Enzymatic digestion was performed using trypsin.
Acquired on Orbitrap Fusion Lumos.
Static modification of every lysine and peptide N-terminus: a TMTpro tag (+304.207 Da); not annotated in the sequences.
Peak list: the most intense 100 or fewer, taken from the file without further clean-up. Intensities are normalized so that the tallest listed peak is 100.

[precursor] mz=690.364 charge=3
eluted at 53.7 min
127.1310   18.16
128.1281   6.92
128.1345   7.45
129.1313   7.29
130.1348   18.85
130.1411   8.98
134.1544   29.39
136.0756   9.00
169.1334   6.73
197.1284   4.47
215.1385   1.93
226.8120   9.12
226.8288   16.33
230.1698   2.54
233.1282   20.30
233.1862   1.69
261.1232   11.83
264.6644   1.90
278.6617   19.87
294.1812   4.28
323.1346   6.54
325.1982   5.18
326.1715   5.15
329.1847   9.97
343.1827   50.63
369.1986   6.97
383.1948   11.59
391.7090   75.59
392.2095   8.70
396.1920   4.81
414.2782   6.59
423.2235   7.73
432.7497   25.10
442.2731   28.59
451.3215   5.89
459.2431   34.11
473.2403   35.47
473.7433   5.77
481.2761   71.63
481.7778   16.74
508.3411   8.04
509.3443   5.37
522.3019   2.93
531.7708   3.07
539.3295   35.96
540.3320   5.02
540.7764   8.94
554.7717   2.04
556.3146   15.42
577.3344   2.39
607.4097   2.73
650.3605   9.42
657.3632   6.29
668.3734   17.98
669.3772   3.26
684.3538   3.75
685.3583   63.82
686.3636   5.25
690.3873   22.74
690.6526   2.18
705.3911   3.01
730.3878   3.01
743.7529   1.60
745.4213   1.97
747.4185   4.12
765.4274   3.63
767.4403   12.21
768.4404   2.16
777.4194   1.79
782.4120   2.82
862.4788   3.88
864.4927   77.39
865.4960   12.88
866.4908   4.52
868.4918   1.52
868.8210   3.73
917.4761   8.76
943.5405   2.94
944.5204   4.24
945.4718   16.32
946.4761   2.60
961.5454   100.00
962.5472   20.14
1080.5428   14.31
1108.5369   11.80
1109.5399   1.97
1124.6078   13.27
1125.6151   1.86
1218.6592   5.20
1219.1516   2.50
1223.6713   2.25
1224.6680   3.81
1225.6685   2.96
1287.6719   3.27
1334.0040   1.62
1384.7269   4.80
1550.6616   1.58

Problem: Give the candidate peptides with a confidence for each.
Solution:
  HNEPYYPPVEPARPV - 0.99

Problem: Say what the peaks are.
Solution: reporter = 127.1310, reporter = 128.1281, reporter = 128.1345, reporter = 129.1313, reporter = 130.1348, reporter = 130.1411, reporter = 134.1544, immonium Y = 136.0756, y2-H2O = 197.1284, y2 = 215.1385, internal-PY-CO = 233.1282, internal-PY = 261.1232, b2++ = 278.6617, internal-PPV = 294.1812, internal-PAR = 325.1982, internal-PVE = 326.1715, b3++ = 343.1827, b4-NH3++ = 383.1948, b4++ = 391.7090, b4++ iso1 = 392.2095, a1 = 414.2782, internal-PPVE = 423.2235, y8++ = 432.7497, b1 = 442.2731, b5++ = 473.2403, b5++ iso1 = 473.7433, y9++ = 481.2761, y9++ iso1 = 481.7778, y5-NH3 = 522.3019, y5 = 539.3295, y5 iso1 = 540.3320, b6++ = 554.7717, b2 = 556.3146, y6-H2O = 650.3605, a3 = 657.3632, y6 = 668.3734, y6 iso1 = 669.3772, precursor-H2O+++ = 684.3538, b3 = 685.3583, b3 iso1 = 686.3636, y7 = 767.4403, y7 iso1 = 768.4404, b4 = 782.4120, y8 = 864.4927, y8 iso1 = 865.4960, a5 = 917.4761, y9-H2O = 943.5405, y9-NH3 = 944.5204, b5 = 945.4718, b5 iso1 = 946.4761, y9 = 961.5454, y9 iso1 = 962.5472, a6 = 1080.5428, b6 = 1108.5369, b6 iso1 = 1109.5399, y10 = 1124.6078, y10 iso1 = 1125.6151, y11 = 1287.6719, y12 = 1384.7269

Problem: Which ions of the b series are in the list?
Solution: b1, b2, b3, b4, b5 and b6.

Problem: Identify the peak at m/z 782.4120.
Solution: What appears at m/z 782.4120 is b4, namely the first 4 residues (HNEP), charge 1+.

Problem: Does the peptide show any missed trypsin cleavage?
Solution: Zero missed sites.